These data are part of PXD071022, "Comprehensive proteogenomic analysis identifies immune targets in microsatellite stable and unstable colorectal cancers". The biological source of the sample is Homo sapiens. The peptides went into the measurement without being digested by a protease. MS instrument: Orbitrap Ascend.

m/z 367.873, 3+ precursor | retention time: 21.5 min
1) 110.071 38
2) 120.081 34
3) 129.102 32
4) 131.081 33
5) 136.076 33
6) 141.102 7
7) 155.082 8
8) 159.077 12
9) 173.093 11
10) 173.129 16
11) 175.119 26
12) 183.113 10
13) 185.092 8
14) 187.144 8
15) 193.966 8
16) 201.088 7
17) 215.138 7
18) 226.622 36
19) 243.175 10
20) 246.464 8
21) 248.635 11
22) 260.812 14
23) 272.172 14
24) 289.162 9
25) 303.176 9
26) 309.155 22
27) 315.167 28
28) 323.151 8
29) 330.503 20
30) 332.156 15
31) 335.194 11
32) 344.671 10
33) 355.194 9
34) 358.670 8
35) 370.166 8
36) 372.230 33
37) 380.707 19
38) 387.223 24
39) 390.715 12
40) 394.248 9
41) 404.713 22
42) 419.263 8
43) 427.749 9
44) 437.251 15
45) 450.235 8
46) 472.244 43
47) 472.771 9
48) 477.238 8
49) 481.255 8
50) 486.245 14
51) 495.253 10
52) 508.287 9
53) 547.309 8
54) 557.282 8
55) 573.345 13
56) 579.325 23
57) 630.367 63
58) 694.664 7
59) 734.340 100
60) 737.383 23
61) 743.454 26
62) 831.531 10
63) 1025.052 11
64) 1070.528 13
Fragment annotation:
131.081	a2
159.077	b2
175.119	y1
289.162	y2
372.230	y7++
427.749	y8-H2O++
472.244	b5
573.345	y5
630.367	y6
743.454	y7
Peptide: SAAELGGKVNR
P(correct): 99%
PTMs: none; Molecular formula: C45H80N16O16; Protein: Mitogen-activated protein kinase kinase kinase 14 (MAP3K14, Q99558); Taxon: Homo sapiens; Precursor neutral mass: 1100.597 Da; Order not fixed by the main ion series: S1-A2, A3-E4, G7-V9